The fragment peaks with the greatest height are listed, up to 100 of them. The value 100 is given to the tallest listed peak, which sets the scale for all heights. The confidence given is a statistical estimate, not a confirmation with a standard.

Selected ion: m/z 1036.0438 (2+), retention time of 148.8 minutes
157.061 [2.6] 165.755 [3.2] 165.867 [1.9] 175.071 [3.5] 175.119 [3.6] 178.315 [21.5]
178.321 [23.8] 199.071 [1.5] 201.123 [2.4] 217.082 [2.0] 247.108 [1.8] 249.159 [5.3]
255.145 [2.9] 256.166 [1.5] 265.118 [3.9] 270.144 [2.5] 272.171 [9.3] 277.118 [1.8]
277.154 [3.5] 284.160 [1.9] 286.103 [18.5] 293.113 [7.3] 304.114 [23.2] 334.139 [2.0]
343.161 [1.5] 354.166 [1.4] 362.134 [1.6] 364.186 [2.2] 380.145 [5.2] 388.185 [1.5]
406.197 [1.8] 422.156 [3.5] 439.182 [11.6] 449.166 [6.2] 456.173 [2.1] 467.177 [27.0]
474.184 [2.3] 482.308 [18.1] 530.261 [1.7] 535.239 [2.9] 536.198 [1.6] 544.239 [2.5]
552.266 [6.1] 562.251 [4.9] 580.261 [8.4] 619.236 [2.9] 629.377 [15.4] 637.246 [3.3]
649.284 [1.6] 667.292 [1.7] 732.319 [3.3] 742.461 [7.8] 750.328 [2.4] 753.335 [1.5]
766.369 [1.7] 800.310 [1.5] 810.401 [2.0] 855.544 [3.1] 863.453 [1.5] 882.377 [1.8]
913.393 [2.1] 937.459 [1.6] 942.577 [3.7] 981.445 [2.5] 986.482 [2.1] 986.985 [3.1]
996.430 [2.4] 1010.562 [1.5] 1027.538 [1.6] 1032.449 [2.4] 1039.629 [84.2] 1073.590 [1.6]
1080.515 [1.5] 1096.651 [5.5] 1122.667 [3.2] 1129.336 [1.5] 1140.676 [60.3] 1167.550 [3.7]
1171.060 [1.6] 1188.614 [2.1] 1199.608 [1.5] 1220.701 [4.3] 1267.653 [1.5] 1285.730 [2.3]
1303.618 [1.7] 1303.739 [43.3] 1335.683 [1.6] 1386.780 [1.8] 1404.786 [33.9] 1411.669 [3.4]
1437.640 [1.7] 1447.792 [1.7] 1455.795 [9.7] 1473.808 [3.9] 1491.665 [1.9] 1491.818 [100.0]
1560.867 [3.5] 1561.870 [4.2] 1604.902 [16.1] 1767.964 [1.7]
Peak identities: y13+ at 1491.818, y9+ at 1039.629, y10+ at 1140.676, y11+ at 1303.739, y12+ at 1404.786, b4+ at 467.177, b3+ at 304.114, b3-H2O+ at 286.103, y4+ at 482.308, y14+ at 1604.902, y5+ at 629.377, a4+ at 439.182, y2+ at 272.171, b5+ at 580.261, y6+ at 742.461, internal EY at 293.113, b4-H2O+ at 449.166, a5+ at 552.266, internal YI-CO at 249.159, internal SEY at 380.145, b5-H2O+ at 562.251, y13-H2O+ at 1473.808, internal TY at 265.118, y8+ at 942.577, y1+ at 175.119, b2+ at 175.071, internal YI at 277.154, y10-H2O+ at 1122.667, y7+ at 855.544, y2-NH3+ at 255.145, b2-H2O+ at 157.061, b9+ at 1032.449, internal IS at 201.123, b7-H2O+ at 750.328, y11-H2O+ at 1285.730, internal YIS at 364.186, b8-H2O+ at 913.393, internal SE at 217.082, internal EYI at 406.197, internal TY-H2O at 247.108, y12-H2O+ at 1386.780, b6+ at 667.292, y15+ at 1767.964, b6-H2O+ at 649.284, internal SEY-H2O at 362.134, internal EYI-H2O at 388.185, internal SE-H2O at 199.071
Best hit: SSEYISTYTPSLLFPIPR
Reliability: very high, 99%
Other contenders: n/a
Mods: none | Calculated monoisotopic mass: 2070.0674 Da | Error: +2.7 ppm | Intensity explained: 77% | Neutral mass: 2070.073 Da

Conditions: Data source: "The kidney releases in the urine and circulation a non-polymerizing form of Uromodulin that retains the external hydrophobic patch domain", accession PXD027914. The peptides come from proteins digested with trypsin. These are HCD spectra.